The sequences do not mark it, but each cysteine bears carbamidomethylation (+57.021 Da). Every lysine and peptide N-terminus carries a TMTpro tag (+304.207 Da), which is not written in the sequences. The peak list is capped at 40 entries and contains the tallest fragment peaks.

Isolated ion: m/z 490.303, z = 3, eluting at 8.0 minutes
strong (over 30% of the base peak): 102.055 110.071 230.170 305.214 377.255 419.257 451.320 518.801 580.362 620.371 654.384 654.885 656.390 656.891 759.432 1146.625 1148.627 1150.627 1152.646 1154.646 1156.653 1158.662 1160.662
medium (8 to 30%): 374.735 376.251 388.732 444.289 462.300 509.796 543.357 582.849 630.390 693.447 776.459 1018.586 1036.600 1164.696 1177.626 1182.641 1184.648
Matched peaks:
451.320 → y1 +K
580.362 → y2 +E
693.447 → y3 +L
776.459 → b4
388.732 → b4++
1018.586 → b6 +LE
509.796 → b6++
543.357 → b2-NH3
630.390 → b3-NH3
759.432 → b4-NH3
102.055 → E immonium
305.214 → intact tag
Match: RVSELEK
Certainty: highly likely
PTMs: only the fixed ones; Elemental formula: C52[13C]14H115N13[15N]4O19; Explained intensity: 23%; Cleavages seen: 3 of 6; Observed mass: 1467.887 Da; Residues whose order the peaks leave open: R1-E4

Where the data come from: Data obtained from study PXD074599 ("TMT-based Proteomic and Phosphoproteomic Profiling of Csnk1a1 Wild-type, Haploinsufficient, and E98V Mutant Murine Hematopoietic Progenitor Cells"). The biological material was derived from Mus musculus. Conditions of this sample: material: hematopoietic progenitor cells; extract: total proteome; mixed genotypes: Csnk1a1 wild type, heterozygous floxed, haploinsufficient, E98V mutant; fraction: 28. The protein sample was treated with trypsin for digestion. Fragmentation by HCD; spectra measured on Orbitrap Exploris 480.